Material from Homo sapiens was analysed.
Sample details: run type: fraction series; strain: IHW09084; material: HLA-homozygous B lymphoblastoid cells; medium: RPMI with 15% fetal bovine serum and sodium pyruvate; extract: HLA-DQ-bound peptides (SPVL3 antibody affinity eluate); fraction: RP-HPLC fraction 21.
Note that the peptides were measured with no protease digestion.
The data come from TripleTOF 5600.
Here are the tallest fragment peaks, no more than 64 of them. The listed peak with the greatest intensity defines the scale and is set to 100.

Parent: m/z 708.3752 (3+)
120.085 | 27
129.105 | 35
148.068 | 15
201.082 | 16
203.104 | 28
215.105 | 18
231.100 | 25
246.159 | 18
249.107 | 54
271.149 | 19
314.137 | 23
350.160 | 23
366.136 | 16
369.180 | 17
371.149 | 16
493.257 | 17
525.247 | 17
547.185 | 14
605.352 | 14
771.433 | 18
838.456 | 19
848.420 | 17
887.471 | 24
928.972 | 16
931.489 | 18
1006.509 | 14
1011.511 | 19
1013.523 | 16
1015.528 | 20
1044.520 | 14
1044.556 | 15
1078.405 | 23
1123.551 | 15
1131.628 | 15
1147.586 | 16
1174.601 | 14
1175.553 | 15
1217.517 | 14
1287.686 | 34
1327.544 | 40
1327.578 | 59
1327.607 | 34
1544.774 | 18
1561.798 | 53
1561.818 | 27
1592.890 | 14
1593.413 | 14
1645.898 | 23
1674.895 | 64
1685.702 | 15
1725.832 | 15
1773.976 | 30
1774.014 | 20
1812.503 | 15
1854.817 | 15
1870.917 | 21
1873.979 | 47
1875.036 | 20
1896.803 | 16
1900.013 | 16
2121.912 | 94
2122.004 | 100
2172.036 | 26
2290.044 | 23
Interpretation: DVGTKTTIRLM[Oxidation]NSQLVTTE
Confidence: 90%
Elemental formula: C88H155N25O33S; Intensity explained: 21%; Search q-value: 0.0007; Protein: Beta-galactoside alpha-2,6-sialyltransferase 1 (ST6GAL1, P15907); Taxon: Homo sapiens
Explained peaks: 215.105: b2 | 231.100: y2-H2O | 249.107: y2 | 350.160: y3 | 887.471: b16++ | 1544.774: b14-NH3 | 1561.798: b14 | 1674.895: b15 | 1773.976: b16 | 1875.036: b17